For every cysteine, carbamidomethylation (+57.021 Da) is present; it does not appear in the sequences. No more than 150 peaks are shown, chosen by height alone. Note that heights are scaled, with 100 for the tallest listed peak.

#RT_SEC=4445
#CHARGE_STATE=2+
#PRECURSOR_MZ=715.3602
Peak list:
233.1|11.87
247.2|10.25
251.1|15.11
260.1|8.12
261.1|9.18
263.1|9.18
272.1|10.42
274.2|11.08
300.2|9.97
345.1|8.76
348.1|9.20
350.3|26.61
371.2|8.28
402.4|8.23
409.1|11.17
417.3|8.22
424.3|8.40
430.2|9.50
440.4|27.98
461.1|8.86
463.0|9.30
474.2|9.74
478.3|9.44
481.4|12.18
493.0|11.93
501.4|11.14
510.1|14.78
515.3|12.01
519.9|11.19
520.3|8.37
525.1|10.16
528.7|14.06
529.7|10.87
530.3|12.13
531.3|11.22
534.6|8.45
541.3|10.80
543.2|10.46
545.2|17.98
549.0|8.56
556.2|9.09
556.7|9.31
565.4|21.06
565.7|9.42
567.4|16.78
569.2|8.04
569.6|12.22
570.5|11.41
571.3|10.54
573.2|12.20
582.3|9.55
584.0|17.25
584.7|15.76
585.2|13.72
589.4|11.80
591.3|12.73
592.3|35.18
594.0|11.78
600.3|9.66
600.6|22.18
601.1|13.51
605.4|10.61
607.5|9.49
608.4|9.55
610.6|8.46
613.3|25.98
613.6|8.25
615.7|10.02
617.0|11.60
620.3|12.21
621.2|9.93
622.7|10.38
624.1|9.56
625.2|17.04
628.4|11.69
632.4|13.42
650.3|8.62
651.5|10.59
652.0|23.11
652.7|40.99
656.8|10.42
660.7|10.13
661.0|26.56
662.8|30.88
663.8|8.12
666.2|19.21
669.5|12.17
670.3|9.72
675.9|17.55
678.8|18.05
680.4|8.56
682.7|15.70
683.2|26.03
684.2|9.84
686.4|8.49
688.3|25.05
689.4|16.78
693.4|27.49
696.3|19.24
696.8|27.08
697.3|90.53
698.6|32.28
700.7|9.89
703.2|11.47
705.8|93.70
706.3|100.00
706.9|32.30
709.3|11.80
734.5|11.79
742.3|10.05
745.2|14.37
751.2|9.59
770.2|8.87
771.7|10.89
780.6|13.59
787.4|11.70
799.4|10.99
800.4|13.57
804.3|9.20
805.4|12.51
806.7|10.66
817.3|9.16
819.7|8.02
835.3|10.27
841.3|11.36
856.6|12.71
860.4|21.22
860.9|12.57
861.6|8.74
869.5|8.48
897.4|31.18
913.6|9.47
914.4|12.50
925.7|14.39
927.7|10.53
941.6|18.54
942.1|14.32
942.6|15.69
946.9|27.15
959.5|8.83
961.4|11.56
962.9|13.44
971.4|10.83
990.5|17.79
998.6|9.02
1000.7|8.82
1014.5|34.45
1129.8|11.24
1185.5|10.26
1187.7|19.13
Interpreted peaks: 440.4 y4, 569.6 y5 +E, 698.6 y6 +E, 799.4 y7 +T, 1187.7 y11, 300.2 b3 +LEG, 990.5 b9, 706.3 prec-H2O++
Suggested sequence: LEGLAM[Oxidation]TEEPPVK
Reliability: highly likely, 95%
Mods: oxidation on M6
Mass error: -7.8 ppm
Intensity explained: 10%
Bonds covered: 6 of 12
Measured neutral mass: 1428.706 Da
Residues whose order the peaks leave open: L1-E2, L4-M6, P10-K13

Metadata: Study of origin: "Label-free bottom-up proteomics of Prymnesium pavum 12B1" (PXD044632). Sample species: Prymnesium parvum. Recorded for this sample: strain: 12B1; material: lyophilized cell pellet; extract: tryptic peptides (urea/SDS lysate). Enzyme used for proteolysis: trypsin. MS2 spectra: CID, acquired on Orbitrap Fusion. MS2 resolution: low (0.5 m/z tolerance).